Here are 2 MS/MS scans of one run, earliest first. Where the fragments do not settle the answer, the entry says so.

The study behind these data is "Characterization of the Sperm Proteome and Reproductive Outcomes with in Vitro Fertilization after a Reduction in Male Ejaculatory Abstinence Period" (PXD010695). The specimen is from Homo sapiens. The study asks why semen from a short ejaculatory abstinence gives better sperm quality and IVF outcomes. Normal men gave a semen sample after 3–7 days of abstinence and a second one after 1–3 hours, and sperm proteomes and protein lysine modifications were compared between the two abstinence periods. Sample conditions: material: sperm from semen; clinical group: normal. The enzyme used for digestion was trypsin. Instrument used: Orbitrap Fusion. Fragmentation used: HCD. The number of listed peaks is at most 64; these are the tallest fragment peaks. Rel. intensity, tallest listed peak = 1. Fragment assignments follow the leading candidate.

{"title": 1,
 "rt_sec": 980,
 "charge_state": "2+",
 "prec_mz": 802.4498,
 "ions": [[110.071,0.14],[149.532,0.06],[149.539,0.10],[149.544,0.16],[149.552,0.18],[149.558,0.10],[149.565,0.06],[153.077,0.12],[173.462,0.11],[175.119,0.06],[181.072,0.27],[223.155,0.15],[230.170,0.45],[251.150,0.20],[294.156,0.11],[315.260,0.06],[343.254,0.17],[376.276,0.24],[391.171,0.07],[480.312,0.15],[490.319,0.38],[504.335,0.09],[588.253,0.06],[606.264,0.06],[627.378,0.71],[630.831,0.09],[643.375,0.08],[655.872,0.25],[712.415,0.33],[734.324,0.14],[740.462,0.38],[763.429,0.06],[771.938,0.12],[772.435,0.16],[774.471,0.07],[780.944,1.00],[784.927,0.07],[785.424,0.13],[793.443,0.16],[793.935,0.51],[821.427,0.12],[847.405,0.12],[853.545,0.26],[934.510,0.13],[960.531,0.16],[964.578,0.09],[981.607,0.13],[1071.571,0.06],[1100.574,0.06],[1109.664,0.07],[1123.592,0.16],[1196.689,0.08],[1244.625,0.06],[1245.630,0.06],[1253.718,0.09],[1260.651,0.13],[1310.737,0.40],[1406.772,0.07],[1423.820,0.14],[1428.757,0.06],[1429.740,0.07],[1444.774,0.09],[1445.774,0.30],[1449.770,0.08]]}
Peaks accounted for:
376.276  y(1)+
504.335  y(2)+
774.471  y(5)+
960.531  y(7)+
1123.592  y(8)+
1260.651  y(9)+
630.831  y(9)++
343.254  b(1)+
480.312  b(2)+
643.375  b(3)+
315.260  a(1)+
793.443  parent-NH3++
110.071  Imm-H
230.170  intact tag
Interpretation: (tmt)-LHYGENGVQK(tmt) at M+1
Reliability: fairly high, 90%

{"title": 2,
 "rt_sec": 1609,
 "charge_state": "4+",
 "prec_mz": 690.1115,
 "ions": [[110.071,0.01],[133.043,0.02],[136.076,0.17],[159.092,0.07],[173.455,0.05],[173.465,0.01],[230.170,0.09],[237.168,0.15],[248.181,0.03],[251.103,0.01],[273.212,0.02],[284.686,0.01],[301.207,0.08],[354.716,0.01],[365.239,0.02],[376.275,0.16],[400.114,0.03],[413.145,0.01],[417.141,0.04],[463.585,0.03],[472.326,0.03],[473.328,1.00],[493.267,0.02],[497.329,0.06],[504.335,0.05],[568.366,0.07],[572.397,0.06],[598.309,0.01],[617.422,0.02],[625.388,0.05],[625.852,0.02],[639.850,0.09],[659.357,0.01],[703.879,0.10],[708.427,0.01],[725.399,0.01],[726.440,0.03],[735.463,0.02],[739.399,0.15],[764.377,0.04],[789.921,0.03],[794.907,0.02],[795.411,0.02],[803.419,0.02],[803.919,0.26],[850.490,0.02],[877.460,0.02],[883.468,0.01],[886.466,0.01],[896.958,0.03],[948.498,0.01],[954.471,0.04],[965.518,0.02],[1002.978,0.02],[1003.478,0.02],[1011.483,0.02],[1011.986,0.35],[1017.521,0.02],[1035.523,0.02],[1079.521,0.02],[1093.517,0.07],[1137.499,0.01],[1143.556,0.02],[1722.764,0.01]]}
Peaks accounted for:
376.275  y(1)+
504.335  y(2)+
617.422  y(3)+
764.377  b(5)+
877.460  b(6)+
948.498  b(7)+
1035.523  b(8)+
659.357  y(12)-NH3++
1017.521  b(8)-H2O+
133.043  Imm-C(cam)
136.076  Imm-Y
230.170  intact tag
Interpretation: (tmt)-QGEYGLASIC(cam)NGGGGASAM(ox)LIQK(tmt) at M+1
Reliability: medium, 80%
Runners-up: (tmt)-QGEYGLASIC(cam)N(deam)GGGGASAM(ox)LIQK(tmt) (very low, 5%)
The extra dalton could be deamidation or an isotope peak.